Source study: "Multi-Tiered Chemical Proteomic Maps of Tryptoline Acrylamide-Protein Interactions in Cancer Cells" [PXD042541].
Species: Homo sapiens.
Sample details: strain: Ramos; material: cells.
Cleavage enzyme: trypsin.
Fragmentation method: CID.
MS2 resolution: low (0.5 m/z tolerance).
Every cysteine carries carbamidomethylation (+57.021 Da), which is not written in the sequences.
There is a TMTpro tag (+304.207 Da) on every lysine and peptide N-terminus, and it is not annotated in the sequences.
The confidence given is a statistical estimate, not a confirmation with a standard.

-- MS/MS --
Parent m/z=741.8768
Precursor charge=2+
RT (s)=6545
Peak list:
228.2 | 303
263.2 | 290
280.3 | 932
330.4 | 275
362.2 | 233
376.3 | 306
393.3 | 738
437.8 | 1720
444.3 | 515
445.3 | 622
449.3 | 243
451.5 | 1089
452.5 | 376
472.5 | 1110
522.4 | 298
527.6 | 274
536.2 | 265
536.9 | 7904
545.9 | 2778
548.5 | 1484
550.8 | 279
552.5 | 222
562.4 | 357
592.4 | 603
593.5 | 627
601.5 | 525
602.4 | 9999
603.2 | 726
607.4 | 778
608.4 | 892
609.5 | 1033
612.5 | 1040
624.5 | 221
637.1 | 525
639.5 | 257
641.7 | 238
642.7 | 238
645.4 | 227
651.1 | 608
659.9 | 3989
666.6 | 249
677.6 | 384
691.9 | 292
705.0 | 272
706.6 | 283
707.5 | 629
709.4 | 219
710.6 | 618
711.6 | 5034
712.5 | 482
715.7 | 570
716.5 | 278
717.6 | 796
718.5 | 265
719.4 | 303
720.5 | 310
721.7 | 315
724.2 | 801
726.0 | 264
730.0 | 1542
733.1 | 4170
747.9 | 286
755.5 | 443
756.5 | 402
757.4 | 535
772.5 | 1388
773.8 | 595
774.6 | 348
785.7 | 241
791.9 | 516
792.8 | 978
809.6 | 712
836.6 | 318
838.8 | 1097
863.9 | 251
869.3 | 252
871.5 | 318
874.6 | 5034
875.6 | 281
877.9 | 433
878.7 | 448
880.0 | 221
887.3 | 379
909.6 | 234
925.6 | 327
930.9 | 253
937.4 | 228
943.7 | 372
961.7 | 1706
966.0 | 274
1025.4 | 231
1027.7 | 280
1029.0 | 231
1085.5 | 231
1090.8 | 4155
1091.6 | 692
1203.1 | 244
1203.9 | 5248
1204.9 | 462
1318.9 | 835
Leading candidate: SGYVYSELNF
Estimated confidence: confident
Runners-up: nothing close
Precursor mass error: +1.9 ppm; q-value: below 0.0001; Source protein: Allergin-1 (MILR1, Q7Z6M3); Residues: 334-343; Organism: Homo sapiens; Neutral mass: 1481.739 Da; Order not fixed by the main ion series: S1-Y3, N9-F10
Peaks accounted for: y2-17 = 263.2; y2 = 280.3; y3 = 393.3; y4 = 522.4; y5-17 = 592.4; y5 = 609.5; b3 = 612.5; b4 = 711.6; b4 13C = 712.5; parent-18^2 = 733.1; y6-17 = 755.5; y6 = 772.5; y7 = 871.5; b5 = 874.6; b5 13C = 875.6; b6-18 = 943.7; b6 = 961.7; b7 = 1090.8; b8 = 1203.9; b8 13C = 1204.9